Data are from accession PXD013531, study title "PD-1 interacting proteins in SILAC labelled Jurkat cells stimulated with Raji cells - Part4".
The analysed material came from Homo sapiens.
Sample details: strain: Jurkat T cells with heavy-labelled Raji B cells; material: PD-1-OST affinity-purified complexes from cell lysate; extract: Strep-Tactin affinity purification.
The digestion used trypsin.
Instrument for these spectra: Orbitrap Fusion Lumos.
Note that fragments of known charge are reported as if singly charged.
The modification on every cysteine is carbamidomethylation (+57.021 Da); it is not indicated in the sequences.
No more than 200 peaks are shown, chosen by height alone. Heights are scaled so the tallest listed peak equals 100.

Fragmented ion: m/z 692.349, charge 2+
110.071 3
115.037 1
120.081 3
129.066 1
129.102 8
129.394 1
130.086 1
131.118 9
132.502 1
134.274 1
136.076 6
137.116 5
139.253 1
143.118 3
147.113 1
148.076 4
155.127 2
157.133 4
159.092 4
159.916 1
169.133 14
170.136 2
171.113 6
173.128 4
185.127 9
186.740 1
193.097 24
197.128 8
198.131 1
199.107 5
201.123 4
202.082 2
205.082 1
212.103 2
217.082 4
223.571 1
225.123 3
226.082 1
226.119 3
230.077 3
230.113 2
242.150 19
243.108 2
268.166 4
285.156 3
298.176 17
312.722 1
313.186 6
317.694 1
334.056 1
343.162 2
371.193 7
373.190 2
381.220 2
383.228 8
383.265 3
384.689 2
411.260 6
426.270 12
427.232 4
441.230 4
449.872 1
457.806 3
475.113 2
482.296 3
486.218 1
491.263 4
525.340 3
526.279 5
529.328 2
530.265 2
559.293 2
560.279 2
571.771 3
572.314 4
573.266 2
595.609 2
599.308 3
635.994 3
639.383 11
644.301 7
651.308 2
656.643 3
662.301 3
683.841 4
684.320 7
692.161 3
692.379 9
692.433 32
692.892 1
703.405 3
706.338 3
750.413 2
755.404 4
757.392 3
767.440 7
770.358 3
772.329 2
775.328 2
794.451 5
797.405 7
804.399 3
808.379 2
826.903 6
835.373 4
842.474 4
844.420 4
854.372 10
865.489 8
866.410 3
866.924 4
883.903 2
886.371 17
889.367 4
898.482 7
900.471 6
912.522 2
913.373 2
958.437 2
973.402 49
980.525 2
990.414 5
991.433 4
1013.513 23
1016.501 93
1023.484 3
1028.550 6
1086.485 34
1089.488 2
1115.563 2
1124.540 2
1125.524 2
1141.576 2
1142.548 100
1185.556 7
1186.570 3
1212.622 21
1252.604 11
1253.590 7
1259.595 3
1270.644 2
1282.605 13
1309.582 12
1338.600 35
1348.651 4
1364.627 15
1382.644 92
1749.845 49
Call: LQEDMQNVLQR[Label:13C(6)15N(4)] 0.99
Formula: C50[13C]6H96N14[15N]4O20S
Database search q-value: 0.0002
Protein: Acyl-CoA-binding domain-containing protein 5 (ACBD5, Q5T8D3)
Neutral mass: 1382.683 Da
Order not shown by the fragments: L1-Q2
Annotated peaks: 185.13 y1 | 313.19 y2 | 426.27 y3 | 525.34 y4 | 639.38 y5 | 767.44 y6 | 898.48 y7 | 1013.51 y8 | 1142.55 y9 | 242.15 b2 | 371.19 b3 | 486.22 b4 | 958.44 b8 | 750.41 y6-NH3 | 441.23 y7-NH3 2+ | 1124.54 y9-H2O | 1125.52 y9-NH3 | 1252.60 y10-H2O | 1253.59 y10-NH3 | 225.12 b2-NH3 | 683.84 p-NH3 2+